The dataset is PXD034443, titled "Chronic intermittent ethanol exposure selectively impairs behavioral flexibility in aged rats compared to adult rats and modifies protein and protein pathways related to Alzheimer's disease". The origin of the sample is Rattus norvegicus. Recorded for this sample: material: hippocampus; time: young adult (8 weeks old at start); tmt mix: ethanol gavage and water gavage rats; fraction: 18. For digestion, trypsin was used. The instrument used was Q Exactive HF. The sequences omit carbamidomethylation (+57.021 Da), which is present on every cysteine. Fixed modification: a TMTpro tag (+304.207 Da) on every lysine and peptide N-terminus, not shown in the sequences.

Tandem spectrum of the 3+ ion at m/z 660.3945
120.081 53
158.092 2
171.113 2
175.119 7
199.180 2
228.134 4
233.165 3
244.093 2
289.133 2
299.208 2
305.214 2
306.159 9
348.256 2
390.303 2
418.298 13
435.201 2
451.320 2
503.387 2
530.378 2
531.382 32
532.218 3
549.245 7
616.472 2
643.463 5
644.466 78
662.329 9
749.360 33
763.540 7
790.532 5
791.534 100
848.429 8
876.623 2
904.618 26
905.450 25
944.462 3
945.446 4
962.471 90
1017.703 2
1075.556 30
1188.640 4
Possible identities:
1. LIIFILGGVSLNEMR 0.99
Calculated monoisotopic mass: 1978.1610 Da
Mass error: +0.3 ppm
Matched intensity: 96%
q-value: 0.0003
Taxon: Rattus norvegicus
Measured neutral mass: 1978.162 Da
Order taken from the database: none
What each peak is:
imm F 120.081
y1-NH3 158.092
int LG 171.113
y1 175.119
int LN 228.134
int NE 244.093
y2-NH3 289.133
cleaved tag 305.214
y2 306.159
a1 390.303
b1 418.298
y3 435.201
a2 503.387
b2 531.382
y4-NH3 532.218
y4 549.245
a3 616.472
b3 644.466
y5 662.329
y6 749.360
a4 763.540
b4 791.534
y7 848.429
a5 876.623
b5 904.618
y8 905.450
y9-H2O 944.462
y9-NH3 945.446
y9 962.471
b6 1017.703
y10 1075.556
y11 1188.640